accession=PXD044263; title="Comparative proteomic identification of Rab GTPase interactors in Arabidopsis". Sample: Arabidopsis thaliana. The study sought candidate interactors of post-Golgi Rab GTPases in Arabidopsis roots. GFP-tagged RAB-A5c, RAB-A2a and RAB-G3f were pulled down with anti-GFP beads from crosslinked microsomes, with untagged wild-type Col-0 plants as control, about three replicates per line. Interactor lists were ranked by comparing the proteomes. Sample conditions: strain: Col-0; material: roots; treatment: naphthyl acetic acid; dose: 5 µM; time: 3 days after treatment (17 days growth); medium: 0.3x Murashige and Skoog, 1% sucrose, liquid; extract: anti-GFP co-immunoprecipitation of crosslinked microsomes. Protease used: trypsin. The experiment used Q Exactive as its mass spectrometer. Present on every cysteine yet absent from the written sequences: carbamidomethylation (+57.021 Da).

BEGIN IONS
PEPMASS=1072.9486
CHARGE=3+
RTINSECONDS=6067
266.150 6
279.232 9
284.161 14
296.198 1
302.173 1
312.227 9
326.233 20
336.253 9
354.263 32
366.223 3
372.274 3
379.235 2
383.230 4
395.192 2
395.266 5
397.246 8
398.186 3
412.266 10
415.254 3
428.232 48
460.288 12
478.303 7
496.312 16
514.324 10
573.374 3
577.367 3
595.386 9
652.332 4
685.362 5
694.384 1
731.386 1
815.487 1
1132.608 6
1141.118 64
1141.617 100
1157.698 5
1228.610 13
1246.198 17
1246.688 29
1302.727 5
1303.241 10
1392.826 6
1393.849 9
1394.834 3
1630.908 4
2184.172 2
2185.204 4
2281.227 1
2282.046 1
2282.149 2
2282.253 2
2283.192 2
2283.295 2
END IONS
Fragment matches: 266.150: int PPA; 284.161: int VTT-H2O; 302.173: int VTT; 312.227: b3; 379.235: int LPPA; 395.192: int PPAE; 395.266: b4-H2O; 415.254: int LVTT; 460.288: y5; 496.312: b5-H2O; 514.324: b5; 573.374: y6; 595.386: b6-H2O; 652.332: int PPAEEK; 694.384: y13++; 815.487: y8; 1132.608: y21-NH3++; 1141.118: y21++; 1141.617: y21++ isotope; 1157.698: y11; 1246.198: y23++; 1302.727: y24++; 2184.172: y20; 2281.227: y21
Best match: VLVTTVIPLPPAEEKELTETLQEIIGAGKK (90%)
Mods: none
Chemical formula: C146H250N34O46
Calculated monoisotopic mass: 3215.8268 Da
Explained intensity: 54%
Precursor neutral mass: 3215.824 Da